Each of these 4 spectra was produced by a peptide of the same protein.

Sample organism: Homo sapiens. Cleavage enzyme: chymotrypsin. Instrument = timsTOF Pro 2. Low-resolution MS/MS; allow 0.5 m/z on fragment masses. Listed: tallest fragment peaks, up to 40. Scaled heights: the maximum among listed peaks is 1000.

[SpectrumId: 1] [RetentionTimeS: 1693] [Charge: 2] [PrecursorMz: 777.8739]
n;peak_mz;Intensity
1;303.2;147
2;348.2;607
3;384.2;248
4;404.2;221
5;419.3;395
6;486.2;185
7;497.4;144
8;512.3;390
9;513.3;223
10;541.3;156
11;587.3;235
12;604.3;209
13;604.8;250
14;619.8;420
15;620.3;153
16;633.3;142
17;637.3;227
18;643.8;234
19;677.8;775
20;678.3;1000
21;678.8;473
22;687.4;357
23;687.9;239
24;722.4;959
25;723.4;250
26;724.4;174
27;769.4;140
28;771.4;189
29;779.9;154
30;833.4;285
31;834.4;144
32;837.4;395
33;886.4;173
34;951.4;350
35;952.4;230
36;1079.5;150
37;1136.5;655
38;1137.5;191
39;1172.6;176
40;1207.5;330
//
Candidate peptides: {"SIFAGQNDPLKDSY": 0.99}
Ion assignments:
722.4  y6
677.8  y12^2+
1136.5  y10
348.2  b3
419.3  b4
837.4  y7
512.3  y4
687.4  b13^2+
951.4  y8
1207.5  y11
833.4  b8
723.4  y6 13C
384.2  y3
587.3  b6-NH3
643.8  b12^2+
952.4  y8 13C
604.3  b6
1137.5  y10 13C
1079.5  y9
834.4  b8 13C

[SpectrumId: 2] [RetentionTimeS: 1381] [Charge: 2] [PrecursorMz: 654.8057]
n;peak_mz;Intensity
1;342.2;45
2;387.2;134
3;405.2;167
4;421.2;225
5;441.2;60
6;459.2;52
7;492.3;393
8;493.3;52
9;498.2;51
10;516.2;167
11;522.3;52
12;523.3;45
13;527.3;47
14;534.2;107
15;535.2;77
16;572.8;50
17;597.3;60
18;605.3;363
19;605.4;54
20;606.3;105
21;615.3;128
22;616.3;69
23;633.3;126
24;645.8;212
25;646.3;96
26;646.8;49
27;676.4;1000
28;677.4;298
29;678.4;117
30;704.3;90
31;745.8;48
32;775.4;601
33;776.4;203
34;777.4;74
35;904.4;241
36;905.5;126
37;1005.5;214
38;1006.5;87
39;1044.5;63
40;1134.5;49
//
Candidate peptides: {"SSETEVALARDM": 0.99}
Ion assignments:
676.4  y6
775.4  y7
492.3  y4
605.3  y5
677.4  y6 13C
904.4  y8
421.2  y3
1005.5  y9
645.8  precursor-H2O^2+
776.4  y7 13C
516.2  b5-H2O
405.2  b4
387.2  b4-H2O
615.3  b6-H2O
633.3  b6
905.5  y8 13C
534.2  b5
704.3  b7
1006.5  y9 13C
1044.5  b10
493.3  y4 13C
1134.5  y10

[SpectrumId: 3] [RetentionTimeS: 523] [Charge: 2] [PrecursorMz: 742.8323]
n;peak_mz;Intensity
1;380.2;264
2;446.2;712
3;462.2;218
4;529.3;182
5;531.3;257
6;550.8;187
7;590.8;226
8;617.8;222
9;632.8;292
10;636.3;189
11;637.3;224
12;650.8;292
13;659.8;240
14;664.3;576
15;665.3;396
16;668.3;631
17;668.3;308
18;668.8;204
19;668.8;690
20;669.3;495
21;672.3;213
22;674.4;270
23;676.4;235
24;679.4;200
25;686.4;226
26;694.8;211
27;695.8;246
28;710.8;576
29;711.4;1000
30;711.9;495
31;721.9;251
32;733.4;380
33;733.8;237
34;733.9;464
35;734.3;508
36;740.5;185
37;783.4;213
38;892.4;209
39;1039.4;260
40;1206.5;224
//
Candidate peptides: {"KTTDM(ox)APSKETEM": 0.99}
Ion assignments:
446.2  b4
668.3  b12^2+
664.3  b6
733.9  precursor-H2O^2+
380.2  y3
1039.4  y9
637.3  y5
1206.5  b11
892.4  y8
636.3  a6

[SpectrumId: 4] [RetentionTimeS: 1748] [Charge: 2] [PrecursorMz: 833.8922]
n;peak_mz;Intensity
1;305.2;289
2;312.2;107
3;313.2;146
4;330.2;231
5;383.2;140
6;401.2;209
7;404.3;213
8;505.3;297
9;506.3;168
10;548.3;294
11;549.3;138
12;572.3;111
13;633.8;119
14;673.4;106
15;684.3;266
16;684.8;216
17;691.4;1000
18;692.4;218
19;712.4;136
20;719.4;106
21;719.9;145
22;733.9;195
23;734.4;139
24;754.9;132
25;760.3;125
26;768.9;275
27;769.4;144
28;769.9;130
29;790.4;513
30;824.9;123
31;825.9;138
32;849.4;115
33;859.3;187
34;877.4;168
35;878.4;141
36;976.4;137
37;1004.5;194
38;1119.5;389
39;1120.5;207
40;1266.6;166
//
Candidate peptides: {"EAEAFDDVVGETVGKT": 0.99}
Ion assignments:
691.4  y7
790.4  y8
1119.5  y11
505.3  y5
548.3  b5
305.2  y3
330.2  b3
692.4  y7 13C
404.3  y4
401.2  b4
1120.5  y11 13C
733.9  y14^2+
1004.5  y10
859.3  b8-H2O
877.4  b8
1266.6  y12
313.2  b3-NH3
769.4  y15^2+
383.2  b4-H2O
549.3  b5 13C
976.4  b9
760.3  b7-H2O
824.9  precursor-H2O^2+
633.8  y12^2+
849.4  a8
312.2  b3-H2O
673.4  y7-H2O

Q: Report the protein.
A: Microtubule-associated protein 4 (MAP4, P27816).

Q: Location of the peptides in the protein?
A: EAEAFDDVVGETVGKT (30-45), SIFAGQNDPLKDSY (163-176), KTTDMAPSKETEM (246-258), SSETEVALARDM (439-450).

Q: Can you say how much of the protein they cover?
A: They account for 55 of the protein's 1152 residues (5%).